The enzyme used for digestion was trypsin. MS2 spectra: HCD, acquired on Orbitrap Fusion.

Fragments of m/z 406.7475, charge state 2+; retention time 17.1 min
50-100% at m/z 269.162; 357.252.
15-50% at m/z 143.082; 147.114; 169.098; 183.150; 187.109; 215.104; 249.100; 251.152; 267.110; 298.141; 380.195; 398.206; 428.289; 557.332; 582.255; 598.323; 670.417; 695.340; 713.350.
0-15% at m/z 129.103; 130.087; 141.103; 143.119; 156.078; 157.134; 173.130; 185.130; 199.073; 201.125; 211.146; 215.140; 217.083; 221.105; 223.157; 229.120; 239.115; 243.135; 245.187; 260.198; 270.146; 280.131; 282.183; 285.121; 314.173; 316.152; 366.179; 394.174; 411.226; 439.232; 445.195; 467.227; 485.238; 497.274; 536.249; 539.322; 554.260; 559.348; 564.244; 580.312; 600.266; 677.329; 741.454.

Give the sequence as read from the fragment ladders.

The precursor ion (m/z 406.7475, charge 2+) has a neutral mass of 811.480 Da.

For the y series, read from the C-terminus and start from water plus a proton (19.018):
y1 147.114: +128.096 = K
y2 260.198: +113.084 = L/I
y3 357.252: +97.054 = P
y4 428.289: +71.037 = A
y5 557.332: +129.043 = E
y6 670.417: +113.085 = L/I
y7 741.454: +71.037 = A
Step from the last y ion to MH+: 71.03 = A

The sequence assigned to this spectrum is AAIEAPIK, and its computed mass is 811.480 Da. The mass differences alone cannot distinguish L from I.

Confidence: 99%
Marked peaks:
147.11: y1
260.20: y2
357.25: y3
428.29: y4
557.33: y5
670.42: y6
741.45: y7
143.08: b2
129.10: y1-H2O
130.09: y1-NH3
539.32: y5-H2O
280.13: EAP-H2O internal
282.18: API internal
298.14: EAP internal
314.17: AIE internal
411.23: IEAP internal